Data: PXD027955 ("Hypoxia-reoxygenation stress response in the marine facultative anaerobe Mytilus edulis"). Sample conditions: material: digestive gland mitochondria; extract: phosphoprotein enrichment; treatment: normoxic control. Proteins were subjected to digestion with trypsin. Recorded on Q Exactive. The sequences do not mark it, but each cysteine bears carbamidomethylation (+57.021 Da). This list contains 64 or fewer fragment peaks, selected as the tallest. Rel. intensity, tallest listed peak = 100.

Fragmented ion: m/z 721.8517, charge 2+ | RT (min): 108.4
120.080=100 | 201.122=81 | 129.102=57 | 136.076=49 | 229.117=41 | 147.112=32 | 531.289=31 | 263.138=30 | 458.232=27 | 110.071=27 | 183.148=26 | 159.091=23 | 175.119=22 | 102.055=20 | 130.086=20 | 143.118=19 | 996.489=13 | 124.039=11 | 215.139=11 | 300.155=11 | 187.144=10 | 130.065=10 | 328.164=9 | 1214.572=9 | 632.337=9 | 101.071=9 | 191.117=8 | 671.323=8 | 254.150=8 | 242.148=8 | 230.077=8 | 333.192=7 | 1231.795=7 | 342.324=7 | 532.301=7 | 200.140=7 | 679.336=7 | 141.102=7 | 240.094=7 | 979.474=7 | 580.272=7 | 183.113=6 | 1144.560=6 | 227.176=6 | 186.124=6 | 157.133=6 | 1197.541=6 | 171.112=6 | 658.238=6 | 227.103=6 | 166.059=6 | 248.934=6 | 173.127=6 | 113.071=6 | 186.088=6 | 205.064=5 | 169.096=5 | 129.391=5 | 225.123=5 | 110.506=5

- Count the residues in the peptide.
  Peptide length = 12 residues.

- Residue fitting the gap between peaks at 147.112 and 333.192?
  A difference of 186.080 is observed; it matches tryptophan (W), residue mass 186.079.

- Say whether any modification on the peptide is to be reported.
  No modifications to list.

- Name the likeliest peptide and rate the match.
  DIAFSNYTPTWK
Probability: 99%

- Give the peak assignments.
  y1 = 147.112; y2 = 333.192; y4 = 531.289; y5 = 632.337; y8 = 996.489; y10 = 1214.572; b2 = 229.117; b3 = 300.155; y1-H2O = 129.102; y1-NH3 = 130.086; y10-NH3 = 1197.541; a2 = 201.122; F immonium = 120.080; Y immonium = 136.076; W immonium = 159.091

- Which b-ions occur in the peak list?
  b2 and b3.

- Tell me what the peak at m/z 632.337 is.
  Peak m/z 632.337 -> y5: the last 5 residues (TPTWK), charge 1+.

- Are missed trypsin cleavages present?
  Missed cleavages: none.

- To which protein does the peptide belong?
  CYP17A (MEDL_9978, A0A8S3QHW3), residues 138 to 149.